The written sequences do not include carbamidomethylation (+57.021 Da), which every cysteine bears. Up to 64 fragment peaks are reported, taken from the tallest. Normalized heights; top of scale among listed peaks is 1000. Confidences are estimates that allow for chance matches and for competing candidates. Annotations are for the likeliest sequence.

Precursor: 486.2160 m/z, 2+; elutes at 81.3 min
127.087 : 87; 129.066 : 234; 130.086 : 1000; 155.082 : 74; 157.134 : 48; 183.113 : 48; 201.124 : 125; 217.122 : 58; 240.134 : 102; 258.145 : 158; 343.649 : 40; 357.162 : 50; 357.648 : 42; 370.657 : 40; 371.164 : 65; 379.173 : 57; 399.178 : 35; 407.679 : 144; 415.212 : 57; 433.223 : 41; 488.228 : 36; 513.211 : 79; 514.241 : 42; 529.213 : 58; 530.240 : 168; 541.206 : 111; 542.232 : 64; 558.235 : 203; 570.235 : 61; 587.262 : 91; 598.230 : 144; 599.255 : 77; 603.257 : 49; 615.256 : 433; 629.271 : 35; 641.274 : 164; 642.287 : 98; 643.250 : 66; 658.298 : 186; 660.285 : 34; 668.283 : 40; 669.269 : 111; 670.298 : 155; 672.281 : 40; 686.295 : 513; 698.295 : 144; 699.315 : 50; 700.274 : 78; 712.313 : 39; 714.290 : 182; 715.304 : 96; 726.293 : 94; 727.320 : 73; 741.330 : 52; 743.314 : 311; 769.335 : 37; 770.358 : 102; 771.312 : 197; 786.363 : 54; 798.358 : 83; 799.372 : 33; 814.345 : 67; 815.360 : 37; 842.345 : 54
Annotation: 183.113 = b2-H2O | 201.124 = b2 | 240.134 = b3-H2O | 258.145 = b3 | 357.648 = y5++ | 599.255 = y4 | 714.290 = y5 | 771.312 = y6
Leading candidate: LSGDCYTR
Chance of being right: 90%
Modifications: only the fixed ones
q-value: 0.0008
Species: Aspergillus oryzae
Order not fixed by the main ion series: L1-S2, C5-R8

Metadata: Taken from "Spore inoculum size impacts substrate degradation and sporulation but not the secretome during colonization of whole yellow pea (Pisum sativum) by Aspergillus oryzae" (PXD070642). Species in the dataset: Lathyrus oleraceus and Aspergillus oryzae RIB40. Sample conditions: material: aqueous extract of colonized pea; time: 7 days; medium: whole yellow pea (solid-state fermentation). Proteins were subjected to digestion with trypsin. Mass spectrometer: Orbitrap Exploris 480.